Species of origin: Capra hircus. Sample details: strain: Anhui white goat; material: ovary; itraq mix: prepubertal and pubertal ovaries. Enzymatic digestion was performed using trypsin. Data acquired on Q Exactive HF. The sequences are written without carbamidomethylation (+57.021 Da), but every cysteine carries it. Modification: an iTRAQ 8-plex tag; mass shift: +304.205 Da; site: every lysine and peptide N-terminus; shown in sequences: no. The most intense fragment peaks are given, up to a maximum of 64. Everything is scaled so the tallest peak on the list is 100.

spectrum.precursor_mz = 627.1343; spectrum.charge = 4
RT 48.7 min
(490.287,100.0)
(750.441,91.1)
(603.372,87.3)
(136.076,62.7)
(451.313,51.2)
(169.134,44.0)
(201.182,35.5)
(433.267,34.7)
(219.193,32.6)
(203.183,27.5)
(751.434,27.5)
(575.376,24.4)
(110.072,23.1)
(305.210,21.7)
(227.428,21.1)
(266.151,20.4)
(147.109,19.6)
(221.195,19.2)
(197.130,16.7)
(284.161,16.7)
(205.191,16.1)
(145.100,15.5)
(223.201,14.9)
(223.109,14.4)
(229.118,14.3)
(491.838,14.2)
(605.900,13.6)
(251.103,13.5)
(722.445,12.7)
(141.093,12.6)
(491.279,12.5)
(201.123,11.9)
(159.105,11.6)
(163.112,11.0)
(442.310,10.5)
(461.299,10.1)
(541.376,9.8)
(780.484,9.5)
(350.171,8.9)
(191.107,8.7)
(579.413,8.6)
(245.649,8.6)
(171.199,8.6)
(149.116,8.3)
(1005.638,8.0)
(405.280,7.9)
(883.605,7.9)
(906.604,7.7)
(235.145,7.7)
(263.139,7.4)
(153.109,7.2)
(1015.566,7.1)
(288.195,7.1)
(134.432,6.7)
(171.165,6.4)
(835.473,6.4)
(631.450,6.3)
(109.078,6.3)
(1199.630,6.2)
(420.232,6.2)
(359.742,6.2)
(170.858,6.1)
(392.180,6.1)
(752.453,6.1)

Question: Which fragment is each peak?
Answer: 451.313 -> y1 | 883.605 -> y2 | 442.310 -> y2++ | 491.838 -> y3++ | 541.376 -> y4++ | 605.900 -> y5++ | 780.484 -> y8++ | 433.267 -> b1 | 490.287 -> b2 | 603.372 -> b3 | 750.441 -> b4 | 1015.566 -> b7-H2O | 405.280 -> a1 | 575.376 -> a3 | 722.445 -> a4 | 201.123 -> int(VE-CO) | 229.118 -> int(VE) | 263.139 -> int(YV) | 284.161 -> int(PVS) | 392.180 -> int(YVE) | 136.076 -> immonium Y | 305.210 -> cleaved tag

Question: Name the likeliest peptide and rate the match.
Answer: QGIFPVSYVEVVKK
How sure: 99%

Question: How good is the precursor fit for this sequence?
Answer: The m/z calculates to 627.1356, so the error is -2.1 ppm.

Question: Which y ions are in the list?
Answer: y1, y2, y3, y4, y5 and y8.